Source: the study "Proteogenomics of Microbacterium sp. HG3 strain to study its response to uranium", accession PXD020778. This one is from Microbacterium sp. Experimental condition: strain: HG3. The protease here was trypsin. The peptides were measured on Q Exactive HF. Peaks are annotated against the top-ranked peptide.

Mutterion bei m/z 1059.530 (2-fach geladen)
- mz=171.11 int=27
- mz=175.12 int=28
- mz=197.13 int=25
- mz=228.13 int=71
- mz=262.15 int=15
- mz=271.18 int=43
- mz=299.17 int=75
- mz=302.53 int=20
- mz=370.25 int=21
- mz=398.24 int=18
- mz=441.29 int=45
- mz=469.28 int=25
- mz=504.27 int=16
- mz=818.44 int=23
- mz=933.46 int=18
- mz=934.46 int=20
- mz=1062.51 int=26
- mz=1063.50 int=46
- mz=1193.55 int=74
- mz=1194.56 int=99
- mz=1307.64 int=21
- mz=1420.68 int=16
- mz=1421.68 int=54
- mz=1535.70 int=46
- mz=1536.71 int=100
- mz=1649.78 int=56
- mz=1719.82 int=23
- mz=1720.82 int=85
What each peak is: b2 = 171.11; y1 = 175.12; b3 = 228.13; y2 = 262.15; a4 = 271.18; b4 = 299.17; a5 = 370.25; b5 = 398.24; a6 = 441.29; b6 = 469.28; y4 = 504.27; y8 = 818.44; y9 = 933.46; y9 isotope = 934.46; y10 = 1062.51; y11 = 1193.55; y11 isotope = 1194.56; y13 = 1421.68; y14 = 1536.71; y15 = 1649.78; y16 = 1720.82
Possible peptides:
- GLGAVAIDDLMEDAATAEISR - 65%
- GLGAVAIDNLMEDAATAEISR at M+1 - 25%
Another sequence also explains some of the peaks.
Observed mass: 2117.045 Da